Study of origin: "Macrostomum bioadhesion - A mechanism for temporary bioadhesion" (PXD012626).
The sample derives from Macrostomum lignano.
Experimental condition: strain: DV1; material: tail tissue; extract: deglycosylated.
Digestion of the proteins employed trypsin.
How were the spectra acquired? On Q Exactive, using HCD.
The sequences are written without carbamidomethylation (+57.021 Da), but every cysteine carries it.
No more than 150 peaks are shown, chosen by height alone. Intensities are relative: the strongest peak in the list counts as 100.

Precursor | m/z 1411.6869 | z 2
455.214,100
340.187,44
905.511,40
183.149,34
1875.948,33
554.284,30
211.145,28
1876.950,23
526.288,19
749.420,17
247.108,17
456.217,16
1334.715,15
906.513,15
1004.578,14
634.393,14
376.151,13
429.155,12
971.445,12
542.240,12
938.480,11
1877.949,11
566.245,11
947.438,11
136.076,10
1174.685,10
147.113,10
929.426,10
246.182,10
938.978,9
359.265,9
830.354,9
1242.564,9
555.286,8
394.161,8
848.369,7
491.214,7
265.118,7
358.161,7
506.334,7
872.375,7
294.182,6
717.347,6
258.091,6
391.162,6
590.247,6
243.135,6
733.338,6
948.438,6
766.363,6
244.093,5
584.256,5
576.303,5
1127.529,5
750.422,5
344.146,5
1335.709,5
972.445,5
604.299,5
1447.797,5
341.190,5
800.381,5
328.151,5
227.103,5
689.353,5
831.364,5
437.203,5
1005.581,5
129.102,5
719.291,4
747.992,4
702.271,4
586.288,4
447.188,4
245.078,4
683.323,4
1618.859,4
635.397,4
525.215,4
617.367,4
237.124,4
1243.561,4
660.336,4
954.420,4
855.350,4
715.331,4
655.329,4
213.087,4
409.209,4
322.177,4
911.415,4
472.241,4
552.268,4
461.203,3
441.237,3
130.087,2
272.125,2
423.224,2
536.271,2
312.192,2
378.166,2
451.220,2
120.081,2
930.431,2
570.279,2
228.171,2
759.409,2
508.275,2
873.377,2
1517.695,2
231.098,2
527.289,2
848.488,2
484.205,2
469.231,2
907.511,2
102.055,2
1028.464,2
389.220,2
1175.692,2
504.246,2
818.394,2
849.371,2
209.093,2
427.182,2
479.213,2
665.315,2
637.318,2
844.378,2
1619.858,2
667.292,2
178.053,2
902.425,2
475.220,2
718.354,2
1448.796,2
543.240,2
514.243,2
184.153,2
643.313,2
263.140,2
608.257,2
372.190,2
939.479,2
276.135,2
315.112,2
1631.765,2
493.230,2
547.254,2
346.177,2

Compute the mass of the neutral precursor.
Result 2821.359 Da; calc: (m/z − 1.00728) × 2.

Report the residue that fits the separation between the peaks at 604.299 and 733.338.
Delta = 129.039; match: glutamate (E) (residue mass 129.043).

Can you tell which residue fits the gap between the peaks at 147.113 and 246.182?
The peaks are 99.069 apart, matching valine (V) with residue mass 99.068.

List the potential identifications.
YTEPIEDVPCGNICGLVGVDQFLVK, 99%

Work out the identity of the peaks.
imm(E) 102.06, imm(F) 120.08, y1-18 129.10, y1-17 130.09, imm(Y) 136.08, y1 147.11, y2-18 228.17, a2 237.12, y2 246.18, b2-18 247.11, b2 265.12, int(GVD) 272.13, int(PCG) 315.11, int(EPI-18) 322.18, int(TEP) 328.15, int(EPI) 340.19, int(EPI) iso1 341.19, int(EDV) 344.15, int(IED) 358.16, y3 359.27, b3-18 376.15, int(QFL) 389.22, int(DQF) 391.16, b3 394.16, int(PCGN) 429.16, int(TEPI) 441.24, int(PIED) 455.21, int(PIED) iso1 456.22, int(EPIE) 469.23, b4 491.21, int(DQFL) 504.25, y4 506.33, int(PCGNI) 542.24, int(PCGNI) iso1 543.24, int(PIEDV) 554.28, int(PIEDV) iso1 555.29, a5 576.30, b5-18 586.29, b5 604.30, y5-17 617.37, y5 634.39, y5 iso1 635.40, int(PCGNIC) 702.27, b6-18 715.33, b6 733.34, y6 749.42, y6 iso1 750.42, b7-18 830.35, b7-18 iso1 831.36, b7 848.37, y7 848.49, b7 iso1 849.37, y8 905.51, y8 iso1 906.51, y8 iso2 907.51, b8-18 929.43, b8-18 iso1 930.43, y17^2 938.48, y17^2 iso1 938.98, y17^2 iso2 939.48, b8 947.44, b8 iso1 948.44, y9 1004.58, y9 iso1 1005.58, y11 1174.69, y11 iso1 1175.69, y12 1334.72, y12 iso1 1335.71, y13 1447.80, y13 iso1 1448.80, y15 1618.86, y15 iso1 1619.86, y17 1875.95, y17 iso1 1876.95, y17 iso2 1877.95

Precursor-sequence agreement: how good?
The error is -2.6 ppm, given a calculated m/z of 1411.6906.